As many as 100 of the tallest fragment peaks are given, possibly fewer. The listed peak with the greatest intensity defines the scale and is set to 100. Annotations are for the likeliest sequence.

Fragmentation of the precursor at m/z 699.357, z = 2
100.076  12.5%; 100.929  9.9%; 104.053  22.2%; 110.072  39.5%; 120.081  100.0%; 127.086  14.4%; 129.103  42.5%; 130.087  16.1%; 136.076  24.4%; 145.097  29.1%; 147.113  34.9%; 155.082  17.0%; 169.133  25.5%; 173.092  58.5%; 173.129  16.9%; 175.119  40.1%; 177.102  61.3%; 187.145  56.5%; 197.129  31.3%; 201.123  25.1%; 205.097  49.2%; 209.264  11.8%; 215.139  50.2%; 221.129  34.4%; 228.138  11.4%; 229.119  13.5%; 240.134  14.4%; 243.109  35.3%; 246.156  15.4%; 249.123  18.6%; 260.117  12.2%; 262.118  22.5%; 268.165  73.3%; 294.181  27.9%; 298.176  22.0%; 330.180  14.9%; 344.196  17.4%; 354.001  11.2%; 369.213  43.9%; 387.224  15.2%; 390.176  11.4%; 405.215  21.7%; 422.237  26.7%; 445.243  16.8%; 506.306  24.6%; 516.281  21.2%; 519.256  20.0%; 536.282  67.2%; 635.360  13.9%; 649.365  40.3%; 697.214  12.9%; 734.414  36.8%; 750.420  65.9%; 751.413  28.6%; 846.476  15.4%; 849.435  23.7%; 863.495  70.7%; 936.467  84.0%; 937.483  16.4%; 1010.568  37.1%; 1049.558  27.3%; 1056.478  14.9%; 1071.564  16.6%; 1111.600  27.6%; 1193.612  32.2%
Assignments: y1 +R at 175.119 | y2 +A at 246.156 | y4 +FI at 506.306 | y5 +E at 635.360 | y6 +V at 734.414 | y7 +D at 849.435 | y8 +S at 936.467 | y9 +L at 1049.558 | y11 +GS at 1193.612 | b2 +GF at 205.097 | b3 +G at 262.118 | y9-H2O++ at 516.281 | a2 at 177.102 | FGSL internal at 405.215 | imm F at 120.081
Suggested sequence: GFGSLSDVEFIAR (near certain)
Modified residues: none
Calculated monoisotopic mass: 1396.6987 Da
Explained intensity: 29%
Protein: Transcription initiation factor IIF subunit beta (H312_02066, A0A059F0N2)
Location: 130-142
Precursor neutral mass: 1396.699 Da

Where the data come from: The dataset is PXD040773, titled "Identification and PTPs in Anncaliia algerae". The sample derives from Anncaliia algerae. Experimental condition: material: purified polar tubes from germinated spores; extract: sequential extract: 2.5% SDS, then 2.5% SDS with 100 mM DTT. Enzymatic digestion was performed using trypsin. Instrument used: Q Exactive HF. Fragmentation used: HCD.